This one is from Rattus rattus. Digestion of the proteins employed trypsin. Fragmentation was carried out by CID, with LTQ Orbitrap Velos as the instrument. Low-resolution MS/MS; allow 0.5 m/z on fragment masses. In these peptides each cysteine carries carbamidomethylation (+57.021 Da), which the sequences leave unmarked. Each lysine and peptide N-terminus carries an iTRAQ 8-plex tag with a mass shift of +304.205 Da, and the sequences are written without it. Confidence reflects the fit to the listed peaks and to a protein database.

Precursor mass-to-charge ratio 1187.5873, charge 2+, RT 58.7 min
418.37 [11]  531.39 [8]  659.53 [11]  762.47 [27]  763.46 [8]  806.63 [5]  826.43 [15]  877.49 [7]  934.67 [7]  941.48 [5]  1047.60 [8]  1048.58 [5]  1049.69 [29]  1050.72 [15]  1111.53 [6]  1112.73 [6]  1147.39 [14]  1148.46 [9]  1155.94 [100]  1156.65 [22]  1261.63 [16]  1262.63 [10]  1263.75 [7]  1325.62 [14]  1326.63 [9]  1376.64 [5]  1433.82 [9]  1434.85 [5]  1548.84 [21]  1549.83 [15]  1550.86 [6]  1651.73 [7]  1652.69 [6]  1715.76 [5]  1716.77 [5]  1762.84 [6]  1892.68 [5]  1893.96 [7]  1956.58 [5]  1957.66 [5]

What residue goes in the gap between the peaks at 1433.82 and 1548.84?
That is a gap of 115.02, so it matches aspartate (D) (residue mass 115.03).

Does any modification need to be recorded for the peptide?
Yes. To be listed: oxidation on M13.

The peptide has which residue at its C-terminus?
Arginine, R.

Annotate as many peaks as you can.
y6 (826.43), y7 (941.48), y9 (1111.53), y11 (1325.62), y14 (1715.76), b1 (418.37), b2 (531.39), b3 (659.53), b4 (806.63), b5 (934.67), b6 (1049.69), b8 (1263.75), b10 (1433.82), b11 (1548.84), b14-H2O (1893.96), b6 isotope (1050.72), y11 isotope (1326.63), b10 isotope (1434.85), b11 isotope (1549.83), y14 isotope (1716.77)

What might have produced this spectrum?
LLQFQDLTGIDSM[+15.9949]EQCR
Estimated probability: 99%